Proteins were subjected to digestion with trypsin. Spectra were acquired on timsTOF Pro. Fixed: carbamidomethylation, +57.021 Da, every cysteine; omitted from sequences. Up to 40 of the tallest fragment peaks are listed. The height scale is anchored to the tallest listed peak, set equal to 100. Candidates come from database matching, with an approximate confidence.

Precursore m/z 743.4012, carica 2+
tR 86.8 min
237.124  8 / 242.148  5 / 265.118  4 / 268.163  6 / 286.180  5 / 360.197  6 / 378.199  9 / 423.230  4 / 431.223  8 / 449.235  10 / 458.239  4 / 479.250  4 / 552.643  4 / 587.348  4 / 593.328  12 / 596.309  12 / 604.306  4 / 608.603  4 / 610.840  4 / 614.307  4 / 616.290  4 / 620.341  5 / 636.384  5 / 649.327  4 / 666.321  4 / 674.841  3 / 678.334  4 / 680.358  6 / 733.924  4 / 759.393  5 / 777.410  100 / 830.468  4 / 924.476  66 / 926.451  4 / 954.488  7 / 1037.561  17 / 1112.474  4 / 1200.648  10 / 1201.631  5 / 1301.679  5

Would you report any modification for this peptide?
No modifications to list.

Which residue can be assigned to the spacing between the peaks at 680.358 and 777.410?
They sit 97.052 apart, and that matches proline (P) (residue mass 97.053).

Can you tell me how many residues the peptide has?
13 residues long.

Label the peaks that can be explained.
423.230: y3 +FEK; 593.328: y5 +GL; 680.358: y6 +S; 777.410: y7 +P; 924.476: y8 +F; 1037.561: y9 +L; 1200.648: y10 +Y; 1301.679: y11 +T; 286.180: b3 +AIT; 449.235: b4 +Y; 759.393: y7-H2O; 268.163: b3-H2O; 431.223: b4-H2O; 237.124: internal TY-CO; 265.118: internal TY; 378.199: internal ITY

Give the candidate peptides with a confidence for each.
AITYLFPSGLFEK 99%

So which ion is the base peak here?
The peak at m/z 777.410 is y7: the last 7 residues (PSGLFEK), charge 1+.

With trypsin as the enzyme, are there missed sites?
None.

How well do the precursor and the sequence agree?
The error is -2.5 ppm, given a calculated m/z of 743.4030.